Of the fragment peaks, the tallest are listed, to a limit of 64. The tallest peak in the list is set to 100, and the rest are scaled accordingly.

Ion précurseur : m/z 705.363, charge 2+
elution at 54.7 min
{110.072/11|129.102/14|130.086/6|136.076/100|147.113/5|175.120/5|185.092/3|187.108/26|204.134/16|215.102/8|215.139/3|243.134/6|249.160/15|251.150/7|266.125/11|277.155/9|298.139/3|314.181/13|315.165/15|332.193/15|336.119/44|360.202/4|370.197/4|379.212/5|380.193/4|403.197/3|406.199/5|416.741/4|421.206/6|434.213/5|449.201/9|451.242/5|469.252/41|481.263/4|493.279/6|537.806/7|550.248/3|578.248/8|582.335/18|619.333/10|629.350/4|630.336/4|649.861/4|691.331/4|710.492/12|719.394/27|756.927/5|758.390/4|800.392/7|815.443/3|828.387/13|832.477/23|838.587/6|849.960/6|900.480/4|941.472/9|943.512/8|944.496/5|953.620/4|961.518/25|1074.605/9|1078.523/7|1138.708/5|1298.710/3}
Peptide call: GDYLELHIHQGK, probability 99%
Monoisotopic mass: 1408.7099 Da | Share of listed intensity explained: 85% | Bonds covered: 10 of 11 | Measured neutral mass: 1408.711 Da | Specificity: one end was not made by the enzyme
Fragment ions:
147.113 → y(1)
204.134 → y(2)
332.193 → y(3)
469.252 → y(4)
582.335 → y(5)
719.394 → y(6)
360.202 → y(6)^2
832.477 → y(7)
416.741 → y(7)^2
961.518 → y(8)
481.263 → y(8)^2
1074.605 → y(9)
537.806 → y(9)^2
619.333 → y(10)^2
336.119 → b(3)
449.201 → b(4)
578.248 → b(5)
691.331 → b(6)
828.387 → b(7)
941.472 → b(8)
1078.523 → b(9)
129.102 → y(1)-H2O
130.086 → y(1)-NH3
187.108 → y(2)-NH3
314.181 → y(3)-H2O
315.165 → y(3)-NH3
451.242 → y(4)-H2O
943.512 → y(8)-H2O
944.496 → y(8)-NH3
421.206 → a(4)
550.248 → a(5)
800.392 → a(7)
215.139 → internal LE-CO
243.134 → internal LE
249.160 → internal YL-CO
251.150 → internal LH
266.125 → internal HQ
277.155 → internal YL
380.193 → internal ELH
406.199 → internal YLE
493.279 → internal LELH
110.072 → immonium H
136.076 → immonium Y

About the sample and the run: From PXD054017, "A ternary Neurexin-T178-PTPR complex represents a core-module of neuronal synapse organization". Species listed for the study: Mus musculus and Rattus norvegicus. The protease used was trypsin.